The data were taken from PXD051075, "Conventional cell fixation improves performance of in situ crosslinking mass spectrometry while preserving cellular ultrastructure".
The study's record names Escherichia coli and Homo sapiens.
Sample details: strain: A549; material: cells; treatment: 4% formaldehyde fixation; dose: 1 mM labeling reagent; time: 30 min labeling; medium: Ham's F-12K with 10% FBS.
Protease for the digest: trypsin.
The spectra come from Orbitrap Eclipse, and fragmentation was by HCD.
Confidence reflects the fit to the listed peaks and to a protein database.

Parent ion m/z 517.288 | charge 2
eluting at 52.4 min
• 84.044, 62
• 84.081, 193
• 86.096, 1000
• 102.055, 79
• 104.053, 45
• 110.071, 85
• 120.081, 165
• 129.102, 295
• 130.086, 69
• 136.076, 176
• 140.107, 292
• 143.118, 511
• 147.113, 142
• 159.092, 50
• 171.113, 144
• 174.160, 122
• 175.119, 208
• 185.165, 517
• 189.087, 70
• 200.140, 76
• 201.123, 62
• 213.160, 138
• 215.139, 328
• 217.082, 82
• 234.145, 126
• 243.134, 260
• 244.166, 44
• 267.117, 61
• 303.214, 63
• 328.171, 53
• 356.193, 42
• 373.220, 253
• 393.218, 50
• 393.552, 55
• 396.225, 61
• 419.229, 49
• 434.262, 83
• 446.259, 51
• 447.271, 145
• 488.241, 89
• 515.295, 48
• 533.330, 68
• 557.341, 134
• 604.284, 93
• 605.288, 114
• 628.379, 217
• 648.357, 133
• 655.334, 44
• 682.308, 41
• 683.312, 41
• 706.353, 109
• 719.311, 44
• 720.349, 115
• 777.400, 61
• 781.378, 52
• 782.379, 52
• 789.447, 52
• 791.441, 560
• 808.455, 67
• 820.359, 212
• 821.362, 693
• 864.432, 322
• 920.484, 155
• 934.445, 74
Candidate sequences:
  IEYAK[+56.0262]PTR, 90%
Formula: C47H76N12O14
Calculated monoisotopic mass: 1032.5604 Da
Cleavages seen: 6 of 7
Source protein: Heterogeneous nuclear ribonucleoprotein L (HNRNPL, P14866)
Protein's organism: Homo sapiens
Order not shown by the fragments: P6-T7
Peaks accounted for: 175.12 (y1+), 373.22 (y3+), 557.34 (y4+), 628.38 (y5+), 791.44 (y6+), 396.23 (y6++), 920.48 (y7+), 243.13 (b2+), 356.19 (y3-NH3+), 215.14 (a2+), 419.23 (internal-YAK[+56.0262]), 84.04 (E-H2O immonium), 86.10 (L/I immonium), 102.06 (E immonium), 136.08 (Y immonium)